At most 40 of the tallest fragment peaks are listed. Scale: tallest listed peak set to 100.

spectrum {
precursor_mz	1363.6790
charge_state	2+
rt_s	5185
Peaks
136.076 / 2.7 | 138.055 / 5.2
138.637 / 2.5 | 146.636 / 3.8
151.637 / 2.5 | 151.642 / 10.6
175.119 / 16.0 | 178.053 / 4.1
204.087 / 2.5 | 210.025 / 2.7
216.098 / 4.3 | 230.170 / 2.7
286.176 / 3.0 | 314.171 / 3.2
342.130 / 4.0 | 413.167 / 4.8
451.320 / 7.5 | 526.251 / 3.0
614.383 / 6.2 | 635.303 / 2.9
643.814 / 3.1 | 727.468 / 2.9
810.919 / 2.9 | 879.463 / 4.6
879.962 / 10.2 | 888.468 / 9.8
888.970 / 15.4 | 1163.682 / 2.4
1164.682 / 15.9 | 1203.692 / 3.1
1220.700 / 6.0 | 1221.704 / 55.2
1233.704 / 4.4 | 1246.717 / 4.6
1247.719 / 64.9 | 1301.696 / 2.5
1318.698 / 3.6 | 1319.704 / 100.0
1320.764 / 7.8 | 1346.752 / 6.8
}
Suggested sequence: SQYGLPEDAIVYC(cam)NFNQLYK(tmtpro)
Match confidence: 45%
Precursor neutral mass: 2725.343 Da
Peak labels: 136.076: Y immonium, 216.098: b2, 451.320: y1, 614.383: y2, 727.468: y3

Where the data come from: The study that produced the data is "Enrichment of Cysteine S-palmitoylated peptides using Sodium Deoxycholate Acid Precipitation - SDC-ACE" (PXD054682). Species listed for the study: Acyrthosiphon pisum and Mus musculus. Experimental condition: material: tissue membrane protein fraction (pooled TMT mix of six tissues); tmt channels: kidney, heart, brain, liver, brown adipose tissue, white adipose tissue (2 replicates each), tissue mixture; extract: SDC-ACE enriched de-palmitoylated peptides; method: TMTpro labelling, high pH RP fractionation, Orbitrap Exploris 480, HCD; fraction: high pH fraction 04. Digestion was done with trypsin. The fragmentation method was HCD.